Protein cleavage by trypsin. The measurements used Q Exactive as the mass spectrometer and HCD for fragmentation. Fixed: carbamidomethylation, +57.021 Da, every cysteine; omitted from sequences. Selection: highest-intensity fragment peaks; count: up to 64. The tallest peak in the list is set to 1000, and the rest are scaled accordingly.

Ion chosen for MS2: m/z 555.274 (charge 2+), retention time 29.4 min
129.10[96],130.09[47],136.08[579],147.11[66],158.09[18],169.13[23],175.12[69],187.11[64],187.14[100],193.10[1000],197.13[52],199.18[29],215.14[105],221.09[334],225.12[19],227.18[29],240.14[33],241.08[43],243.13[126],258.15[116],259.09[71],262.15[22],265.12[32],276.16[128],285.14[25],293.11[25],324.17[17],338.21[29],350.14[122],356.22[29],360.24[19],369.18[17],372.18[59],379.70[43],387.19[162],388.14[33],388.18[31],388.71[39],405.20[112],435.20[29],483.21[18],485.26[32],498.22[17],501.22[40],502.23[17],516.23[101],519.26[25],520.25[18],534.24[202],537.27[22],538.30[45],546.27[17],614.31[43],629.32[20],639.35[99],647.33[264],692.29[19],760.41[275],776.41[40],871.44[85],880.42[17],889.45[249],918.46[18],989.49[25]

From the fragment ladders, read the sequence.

With m/z 555.274 and charge 2+, the precursor has a neutral mass of 1108.533 Da.

The y series goes from the C-terminus, and its starting value is water plus a proton (19.018):
y1 147.11: +128.09 = K
y2 276.16: +129.05 = E
y3 405.20: +129.04 = E
y4 534.24: +129.04 = E
y5 647.33: +113.09 = L/I
y6 760.41: +113.08 = L/I
y7 889.45: +129.04 = perhaps E
MH+ exceeds the last y ion by 220.09, corresponding to possibly G + Y (order not shown)

b series, N-terminal end first, starting from the mass of a proton (1.007):
b2 221.09: +220.08 = possibly G + Y (order not shown)
b3 350.14: +129.05 = perhaps E

These singly charged ions give only part of the sequence: <gap 220.08><gap 129.05>LLEEEK. L stands for leucine or isoleucine, which have the same mass.

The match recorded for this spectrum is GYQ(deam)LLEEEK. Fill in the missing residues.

Gap 220.08 -> GY (220.085)
Gap 129.05 -> Q(deam) (129.043)
Its calculated mass is 1108.529 Da, and the precursor gives 1108.533.

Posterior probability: 0.99
Fragment annotation: 129.10 -> y1-H2O, 130.09 -> y1-NH3, 136.08 -> Y immonium, 147.11 -> y1, 193.10 -> a2, 199.18 -> int(LL-CO), 215.14 -> int(Q(deam)L-CO), 221.09 -> b2, 227.18 -> int(LL), 241.08 -> int(EE-H2O), 243.13 -> int(Q(deam)L), 258.15 -> y2-H2O, 259.09 -> int(EE), 265.12 -> int(YQ(deam)-CO), 276.16 -> y2, 293.11 -> int(YQ(deam)), 324.17 -> y5 2+, 350.14 -> b3, 356.22 -> int(Q(deam)LL), 372.18 -> int(LEE), 387.19 -> y3-H2O, 405.20 -> y3, 485.26 -> int(Q(deam)LLE), 501.22 -> int(LEEE), 516.23 -> y4-H2O, 534.24 -> y4, 546.27 -> prec-H2O 2+, 629.32 -> y5-H2O, 647.33 -> y5, 760.41 -> y6, 871.44 -> y7-H2O, 889.45 -> y7